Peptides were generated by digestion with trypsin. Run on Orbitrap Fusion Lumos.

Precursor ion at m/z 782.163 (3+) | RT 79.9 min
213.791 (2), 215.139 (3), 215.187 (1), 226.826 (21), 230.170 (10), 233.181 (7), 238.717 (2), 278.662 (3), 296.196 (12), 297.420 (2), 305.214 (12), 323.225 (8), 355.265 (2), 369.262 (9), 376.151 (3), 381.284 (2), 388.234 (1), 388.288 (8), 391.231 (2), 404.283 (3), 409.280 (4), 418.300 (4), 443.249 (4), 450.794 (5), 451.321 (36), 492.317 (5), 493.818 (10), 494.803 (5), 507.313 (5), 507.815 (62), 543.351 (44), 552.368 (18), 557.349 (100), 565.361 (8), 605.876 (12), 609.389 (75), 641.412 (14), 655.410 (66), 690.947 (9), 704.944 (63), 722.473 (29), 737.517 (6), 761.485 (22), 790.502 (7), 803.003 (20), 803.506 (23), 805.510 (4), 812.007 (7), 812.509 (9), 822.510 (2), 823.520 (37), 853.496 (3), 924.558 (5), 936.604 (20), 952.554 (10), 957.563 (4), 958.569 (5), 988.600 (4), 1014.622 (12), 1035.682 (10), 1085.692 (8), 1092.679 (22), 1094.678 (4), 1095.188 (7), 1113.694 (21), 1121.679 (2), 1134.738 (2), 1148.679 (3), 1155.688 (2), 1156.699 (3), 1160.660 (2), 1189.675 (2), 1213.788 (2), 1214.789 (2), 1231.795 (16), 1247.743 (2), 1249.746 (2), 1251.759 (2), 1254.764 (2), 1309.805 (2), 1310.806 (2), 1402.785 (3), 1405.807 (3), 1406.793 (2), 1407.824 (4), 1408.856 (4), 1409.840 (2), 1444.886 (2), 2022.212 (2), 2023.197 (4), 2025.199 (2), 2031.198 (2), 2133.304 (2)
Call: (+304.21)-K(+304.21)YNVPVVLTLGTK(+304.21), 0.99
Modified residues: a TMTpro tag on the N-terminus, a TMTpro tag on K1 and a TMTpro tag on K13
Matched intensity: 70%
Cleavages seen: 12 of 12
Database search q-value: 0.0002
Neutral mass: 2343.467 Da
Residues the ladder does not order: none
Peak labels: 451.321: y1 +K(+304.21) | 552.368: y2 +T | 609.389: y3 +G | 722.473: y4 +L | 823.520: y5 +T | 936.604: y6 +L | 1035.682: y7 +V | 1134.738: y8 +V | 1231.795: y9 +P | 737.517: b1 +(+304.21)-K(+304.21) | 369.262: b1++ | 450.794: b2++ +Y | 1014.622: b3 +N | 507.815: b3++ | 1113.694: b4 +V | 557.349: b4++ | 605.876: b5++ +P | 1309.805: b6 +V | 655.410: b6++ | 704.944: b7++ +V | 761.485: b8++ +L | 812.007: b9++ +T | 296.196: y3-H2O++ | 805.510: y5-H2O | 1213.788: y9-H2O | 803.003: b9-H2O++ | 1085.692: a4 | 215.139: LT internal | 409.280: PVVL internal | 305.214: whole tag | 803.506: b9-H2O++ M+1 | 812.509: b9++ M+1 | 1214.789: y9-H2O M+1 | 1310.806: b6 M+1